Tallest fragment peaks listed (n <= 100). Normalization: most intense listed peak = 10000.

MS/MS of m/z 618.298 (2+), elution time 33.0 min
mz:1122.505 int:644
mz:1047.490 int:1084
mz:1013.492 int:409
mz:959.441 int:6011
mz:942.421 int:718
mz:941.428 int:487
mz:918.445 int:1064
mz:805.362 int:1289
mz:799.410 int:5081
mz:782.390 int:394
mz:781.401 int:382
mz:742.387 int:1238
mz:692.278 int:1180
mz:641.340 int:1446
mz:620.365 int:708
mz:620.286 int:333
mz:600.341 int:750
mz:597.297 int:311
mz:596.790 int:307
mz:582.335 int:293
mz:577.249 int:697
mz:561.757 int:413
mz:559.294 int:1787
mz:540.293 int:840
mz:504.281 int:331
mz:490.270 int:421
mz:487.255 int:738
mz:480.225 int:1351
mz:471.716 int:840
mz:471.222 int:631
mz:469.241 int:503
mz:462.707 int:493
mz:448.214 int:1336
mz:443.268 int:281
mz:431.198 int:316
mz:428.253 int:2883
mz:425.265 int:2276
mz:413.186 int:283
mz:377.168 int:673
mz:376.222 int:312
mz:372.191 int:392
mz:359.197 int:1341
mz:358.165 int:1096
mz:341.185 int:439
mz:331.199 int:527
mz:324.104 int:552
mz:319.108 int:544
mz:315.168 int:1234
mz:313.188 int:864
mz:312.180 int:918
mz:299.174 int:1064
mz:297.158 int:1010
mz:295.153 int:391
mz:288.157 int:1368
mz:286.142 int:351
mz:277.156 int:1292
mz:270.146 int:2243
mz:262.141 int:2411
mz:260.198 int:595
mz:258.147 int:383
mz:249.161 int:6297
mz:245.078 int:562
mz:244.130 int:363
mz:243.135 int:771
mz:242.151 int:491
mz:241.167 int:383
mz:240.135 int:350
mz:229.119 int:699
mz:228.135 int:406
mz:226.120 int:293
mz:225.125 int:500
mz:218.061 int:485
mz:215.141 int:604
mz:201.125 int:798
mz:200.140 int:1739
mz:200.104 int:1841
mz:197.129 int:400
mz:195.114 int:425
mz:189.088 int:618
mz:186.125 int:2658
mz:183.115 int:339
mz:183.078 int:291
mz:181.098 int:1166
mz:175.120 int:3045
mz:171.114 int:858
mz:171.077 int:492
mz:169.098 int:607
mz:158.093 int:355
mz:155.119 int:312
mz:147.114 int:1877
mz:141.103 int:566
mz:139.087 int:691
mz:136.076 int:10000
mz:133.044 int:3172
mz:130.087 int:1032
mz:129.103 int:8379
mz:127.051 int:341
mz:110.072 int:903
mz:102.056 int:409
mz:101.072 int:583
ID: LYC(+57.02)GTTDLHR
Certainty: 0.99
Close rivals: none found
Elemental formula: C52H82N16O17S | Monoisotopic mass: 1234.5765 Da | Matched intensity: 43% | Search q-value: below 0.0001 | From protein: serine C-palmitoyltransferase (LCB2, Q5AKV0) | Location: 202-211 | Residues the ladder does not order: none
Interpreted peaks:
- 110.07: Imm-H
- 133.04: Imm-C(cam)
- 136.08: Imm-Y
- 158.09: y1-NH3
- 175.12: y1
- 249.16: a2
- 277.16: b2
- 295.15: y2-NH3
- 312.18: y2
- 319.11: int C(+57.02)GT
- 425.27: y3
- 471.22: y8-H2O 2+
- 471.72: y8-NH3 2+
- 480.23: y8 2+
- 540.29: y4
- 561.76: y9 2+
- 577.25: b5-H2O
- 641.34: y5
- 742.39: y6
- 781.40: y7-H2O
- 782.39: y7-NH3
- 799.41: y7
- 941.43: y8-H2O
- 942.42: y8-NH3
- 959.44: y8
- 1122.51: y9

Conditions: In terms of species, the sample is from Candida albicans. Digest: trypsin. Acquisition details: instrument LTQ Orbitrap Elite, fragmentation HCD.